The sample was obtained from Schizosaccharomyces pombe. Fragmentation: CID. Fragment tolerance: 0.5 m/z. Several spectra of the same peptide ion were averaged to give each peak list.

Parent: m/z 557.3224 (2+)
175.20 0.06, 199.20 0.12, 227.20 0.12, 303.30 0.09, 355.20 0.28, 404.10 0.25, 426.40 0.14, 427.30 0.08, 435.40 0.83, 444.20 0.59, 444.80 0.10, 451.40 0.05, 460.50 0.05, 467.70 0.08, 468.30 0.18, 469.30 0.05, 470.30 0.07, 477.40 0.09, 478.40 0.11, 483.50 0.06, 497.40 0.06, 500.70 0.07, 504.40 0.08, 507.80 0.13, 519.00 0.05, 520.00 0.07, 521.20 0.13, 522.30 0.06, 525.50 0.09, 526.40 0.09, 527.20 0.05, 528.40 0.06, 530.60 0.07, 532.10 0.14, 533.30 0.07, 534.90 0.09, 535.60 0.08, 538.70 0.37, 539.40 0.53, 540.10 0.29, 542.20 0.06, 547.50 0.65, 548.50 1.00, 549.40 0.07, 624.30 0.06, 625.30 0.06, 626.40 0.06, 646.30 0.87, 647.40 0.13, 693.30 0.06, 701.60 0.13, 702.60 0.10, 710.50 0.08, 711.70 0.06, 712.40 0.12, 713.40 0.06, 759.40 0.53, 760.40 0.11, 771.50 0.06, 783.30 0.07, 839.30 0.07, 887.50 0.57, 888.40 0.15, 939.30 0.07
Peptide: LIQINQTQR
Assignment confidence: high, 99%
Mods: none
Protein's organism: Schizosaccharomyces pombe
Residues whose order the peaks leave open: N5-Q6
Assignments:
175.20 → y1
199.20 → a2
227.20 → b2
303.30 → y2
355.20 → b3
404.10 → y3
435.40 → y7-H2O^2+
444.20 → y7^2+
451.40 → b4-NH3
468.30 → b4
469.30 → b4 isotope
548.50 → precursor-H2O^2+
646.30 → y5
647.40 → y5 isotope
693.30 → b6-NH3
710.50 → b6
759.40 → y6
760.40 → y6 isotope
887.50 → y7
888.40 → y7 isotope